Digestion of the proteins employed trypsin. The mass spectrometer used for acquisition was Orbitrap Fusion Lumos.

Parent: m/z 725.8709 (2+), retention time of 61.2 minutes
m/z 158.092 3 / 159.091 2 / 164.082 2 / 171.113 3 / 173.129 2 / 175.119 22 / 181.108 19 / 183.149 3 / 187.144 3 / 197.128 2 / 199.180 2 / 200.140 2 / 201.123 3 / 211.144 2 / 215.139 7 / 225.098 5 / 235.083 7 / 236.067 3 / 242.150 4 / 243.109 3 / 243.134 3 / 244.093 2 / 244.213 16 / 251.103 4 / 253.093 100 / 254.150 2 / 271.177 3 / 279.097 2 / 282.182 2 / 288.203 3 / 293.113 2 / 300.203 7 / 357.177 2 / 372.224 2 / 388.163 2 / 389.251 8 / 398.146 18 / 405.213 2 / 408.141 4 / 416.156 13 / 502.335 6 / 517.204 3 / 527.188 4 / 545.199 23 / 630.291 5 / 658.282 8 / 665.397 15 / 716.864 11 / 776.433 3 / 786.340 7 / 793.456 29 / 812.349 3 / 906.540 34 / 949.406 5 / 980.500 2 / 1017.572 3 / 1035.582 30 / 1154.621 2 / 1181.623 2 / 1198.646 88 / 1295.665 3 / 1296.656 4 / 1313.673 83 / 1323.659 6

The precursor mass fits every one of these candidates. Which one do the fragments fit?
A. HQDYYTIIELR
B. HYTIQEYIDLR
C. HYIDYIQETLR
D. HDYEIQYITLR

D, namely HDYEIQYITLR. Ion matches (b and y): 3 for A, 3 for B, 4 for C and 16 for D.

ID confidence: secure, 99%
Ion assignments: 175.119 is y1+ +R, 288.203 is y2+ +L, 389.251 is y3+ +T, 502.335 is y4+ +I, 665.397 is y5+ +Y, 793.456 is y6+ +Q, 906.540 is y7+ +I, 1035.582 is y8+ +E, 1198.646 is y9+ +Y, 1313.673 is y10+ +D, 253.093 is b2+ +HD, 416.156 is b3+ +Y, 545.199 is b4+ +E, 658.282 is b5+ +I, 786.340 is b6+ +Q, 949.406 is b7+ +Y, 158.092 is y1-NH3+, 271.177 is y2-NH3+, 372.224 is y3-NH3+, 776.433 is y6-NH3+, 1017.572 is y8-H2O+, 1181.623 is y9-NH3+, 1295.665 is y10-H2O+, 1296.656 is y10-NH3+, 235.083 is b2-H2O+, 398.146 is b3-H2O+, 527.188 is b4-H2O+, 225.098 is a2+, 388.163 is a3+, 517.204 is a4+, 630.291 is a5+, 716.864 is precursor-H2O++, 187.144 is int IT-CO, 197.128 is int IT-H2O, 215.139 is int IT, 242.150 is int IQ, 243.134 is int EI, 251.103 is int DY-CO, 279.097 is int DY, 293.113 is int YE, 405.213 is int IQY, 408.141 is int DYE